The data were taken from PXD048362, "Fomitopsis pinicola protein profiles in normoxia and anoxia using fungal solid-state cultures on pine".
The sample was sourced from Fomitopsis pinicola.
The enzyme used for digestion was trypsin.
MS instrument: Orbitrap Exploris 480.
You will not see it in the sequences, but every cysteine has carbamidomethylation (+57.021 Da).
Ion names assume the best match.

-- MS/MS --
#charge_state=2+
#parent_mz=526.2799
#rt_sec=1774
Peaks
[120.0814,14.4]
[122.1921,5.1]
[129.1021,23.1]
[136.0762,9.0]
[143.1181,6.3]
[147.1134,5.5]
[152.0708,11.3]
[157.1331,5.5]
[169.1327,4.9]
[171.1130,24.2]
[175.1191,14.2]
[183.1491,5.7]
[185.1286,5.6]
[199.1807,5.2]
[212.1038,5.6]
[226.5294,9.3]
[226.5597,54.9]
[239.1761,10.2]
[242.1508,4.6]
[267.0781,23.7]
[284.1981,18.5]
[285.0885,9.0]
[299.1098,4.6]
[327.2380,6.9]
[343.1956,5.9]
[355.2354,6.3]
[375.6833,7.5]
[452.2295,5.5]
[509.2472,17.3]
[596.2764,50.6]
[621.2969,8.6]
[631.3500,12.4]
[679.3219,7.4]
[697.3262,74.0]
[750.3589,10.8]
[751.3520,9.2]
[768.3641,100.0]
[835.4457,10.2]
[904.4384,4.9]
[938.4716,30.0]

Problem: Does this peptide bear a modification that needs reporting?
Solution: No, there is none to report.

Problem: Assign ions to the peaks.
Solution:
175.1191 → y1
452.2295 → y4
509.2472 → y5
596.2764 → y6
697.3262 → y7
768.3641 → y8
938.4716 → y10
171.1130 → b2
284.1981 → b3
355.2354 → b4
679.3219 → y7-H2O
750.3589 → y8-H2O
375.6833 → y8-H2O^2+
143.1181 → a2
327.2380 → a4
157.1331 → int IA-CO
185.1286 → int IA
242.1508 → int GIA
343.1956 → int GIAT
136.0762 → Imm-Y

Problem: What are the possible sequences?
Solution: LGIATSGGGYR
Assignment confidence: high, 99%

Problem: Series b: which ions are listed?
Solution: b2, b3 and b4.